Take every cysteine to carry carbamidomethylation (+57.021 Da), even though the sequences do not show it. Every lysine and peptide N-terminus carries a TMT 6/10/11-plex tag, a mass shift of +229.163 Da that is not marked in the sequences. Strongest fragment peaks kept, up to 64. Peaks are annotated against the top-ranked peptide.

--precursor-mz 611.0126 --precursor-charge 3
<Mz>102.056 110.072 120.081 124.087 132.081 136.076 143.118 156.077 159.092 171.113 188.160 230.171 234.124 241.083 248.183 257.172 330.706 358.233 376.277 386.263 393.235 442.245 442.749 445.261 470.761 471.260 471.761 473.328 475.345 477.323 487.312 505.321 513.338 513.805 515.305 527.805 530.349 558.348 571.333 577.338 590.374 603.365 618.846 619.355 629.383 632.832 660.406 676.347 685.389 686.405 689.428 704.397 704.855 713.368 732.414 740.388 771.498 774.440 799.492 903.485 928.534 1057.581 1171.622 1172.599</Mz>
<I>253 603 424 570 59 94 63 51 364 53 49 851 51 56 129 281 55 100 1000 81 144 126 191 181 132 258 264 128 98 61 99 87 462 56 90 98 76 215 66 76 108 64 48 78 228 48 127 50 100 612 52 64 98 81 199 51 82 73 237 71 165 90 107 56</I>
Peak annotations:
376.277 → y1+
513.338 → y2+
257.172 → y2++
660.406 → y3+
330.706 → y3++
774.440 → y4+
903.485 → y5+
358.233 → b1+
445.261 → b2+
558.348 → b3+
629.383 → b4+
686.405 → b5+
799.492 → b6+
928.534 → b7+
1057.581 → b8+
1171.622 → b9+
530.349 → a3+
771.498 → a6+
143.118 → int. GL-CO
171.113 → int. GL
102.056 → Imm-E
110.072 → Imm-H
120.081 → Imm-F
230.171 → whole tag
Likeliest peptide: QSIAGLEENFHK
Conf.: 99%
Runners-up: none
PTMs: only the fixed ones; Calculated mass: 1830.0041 Da; Mass error: +6.5 ppm; Intensity explained: 58%; Observed mass: 1830.016 Da; Termini: one end was not made by the enzyme; Order not shown by the fragments: none

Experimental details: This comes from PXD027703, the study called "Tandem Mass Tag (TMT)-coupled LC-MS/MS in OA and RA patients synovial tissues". The sample analysed here came from Homo sapiens. Enzymatic digestion was performed using trypsin. The instrument in this experiment was Q Exactive; ions were fragmented by HCD.